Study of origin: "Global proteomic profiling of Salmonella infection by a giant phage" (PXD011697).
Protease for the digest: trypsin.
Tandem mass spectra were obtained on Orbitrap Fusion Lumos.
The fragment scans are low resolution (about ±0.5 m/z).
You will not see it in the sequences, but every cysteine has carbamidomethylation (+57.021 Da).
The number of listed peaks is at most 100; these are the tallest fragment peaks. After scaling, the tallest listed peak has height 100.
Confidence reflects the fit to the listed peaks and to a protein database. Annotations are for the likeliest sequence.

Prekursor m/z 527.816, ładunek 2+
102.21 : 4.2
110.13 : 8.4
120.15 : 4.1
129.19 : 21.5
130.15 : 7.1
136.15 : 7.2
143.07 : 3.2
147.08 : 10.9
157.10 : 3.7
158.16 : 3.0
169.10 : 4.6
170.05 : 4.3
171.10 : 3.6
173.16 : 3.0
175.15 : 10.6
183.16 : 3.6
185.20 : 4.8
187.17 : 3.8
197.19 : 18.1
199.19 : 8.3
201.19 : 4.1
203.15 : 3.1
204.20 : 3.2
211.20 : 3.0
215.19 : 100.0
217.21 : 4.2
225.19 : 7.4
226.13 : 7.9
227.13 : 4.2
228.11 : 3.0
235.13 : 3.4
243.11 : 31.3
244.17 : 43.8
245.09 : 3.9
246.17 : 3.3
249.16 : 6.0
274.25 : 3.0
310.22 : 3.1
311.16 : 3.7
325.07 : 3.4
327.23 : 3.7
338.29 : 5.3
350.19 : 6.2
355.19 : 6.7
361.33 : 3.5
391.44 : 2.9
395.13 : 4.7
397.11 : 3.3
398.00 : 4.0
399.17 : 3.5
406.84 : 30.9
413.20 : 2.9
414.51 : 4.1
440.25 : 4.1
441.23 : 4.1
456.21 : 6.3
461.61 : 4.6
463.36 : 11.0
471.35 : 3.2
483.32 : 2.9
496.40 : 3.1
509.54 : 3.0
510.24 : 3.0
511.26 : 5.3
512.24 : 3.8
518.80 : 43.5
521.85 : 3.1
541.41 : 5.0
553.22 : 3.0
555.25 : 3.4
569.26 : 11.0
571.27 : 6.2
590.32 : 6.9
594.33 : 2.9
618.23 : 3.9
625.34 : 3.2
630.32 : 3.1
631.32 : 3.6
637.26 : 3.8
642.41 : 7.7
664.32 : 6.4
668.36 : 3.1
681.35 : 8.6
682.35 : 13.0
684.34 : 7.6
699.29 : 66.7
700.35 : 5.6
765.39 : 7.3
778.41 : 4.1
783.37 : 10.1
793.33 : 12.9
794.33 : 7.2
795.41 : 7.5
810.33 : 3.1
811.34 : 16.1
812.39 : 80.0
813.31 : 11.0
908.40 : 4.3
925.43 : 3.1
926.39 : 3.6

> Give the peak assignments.
y(1) +K (147.08), y(2) +P (244.17), y(5) +LRE (642.41), y(6) +G (699.29), y(7) +L (812.39), y(7)++ (406.84), y(8)++ +I (463.36), b(2) +EI (243.11), b(4) +LG (413.20), b(6) +LR (682.35), b(7) +E (811.34), y(1)-H2O (129.19), y(3)-H2O (355.19), y(4)-H2O (511.26), y(6)-H2O (681.35), b(7)-H2O (793.33), a(2) (215.19), a(7) (783.37), p-H2O++ (518.80), y(6) iso1 (700.35), y(7) iso1 (813.31)

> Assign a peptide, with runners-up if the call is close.
EILGLREPK
Probability correct: 99%

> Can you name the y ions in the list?
y1, y2, y5, y6, y7 and y8.